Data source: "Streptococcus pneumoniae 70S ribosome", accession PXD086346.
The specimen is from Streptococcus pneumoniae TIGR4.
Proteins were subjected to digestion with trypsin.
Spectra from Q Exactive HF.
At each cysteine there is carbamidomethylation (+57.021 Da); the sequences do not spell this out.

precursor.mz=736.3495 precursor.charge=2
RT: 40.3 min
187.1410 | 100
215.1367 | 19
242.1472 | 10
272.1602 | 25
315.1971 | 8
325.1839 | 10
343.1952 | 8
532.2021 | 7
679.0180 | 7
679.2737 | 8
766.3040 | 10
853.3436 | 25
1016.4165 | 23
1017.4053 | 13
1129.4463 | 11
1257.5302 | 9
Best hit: TIGALYSSSEDNSK
Estimated probability: 90%
PTMs: none | Formula: C61H98N16O26 | Theoretical neutral mass: 1470.6838 Da | Share of listed intensity explained: 84% | Cleavages seen: 7 of 13 | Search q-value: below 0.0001 | From protein: ABC transporter substrate-binding protein (SP_1069, A0A0H2UPV6) | Organism: Streptococcus pneumoniae | Precursor neutral mass: 1470.684 Da | Order taken from the database: T1-I2, S9-K14
Identified fragments:
- a2, 187.1410
- b2, 215.1367
- internal-IGA, 242.1472
- b3, 272.1602
- b4-H2O, 325.1839
- b4, 343.1952
- y6, 679.2737
- y7, 766.3040
- y8, 853.3436
- y9, 1016.4165
- y12, 1257.5302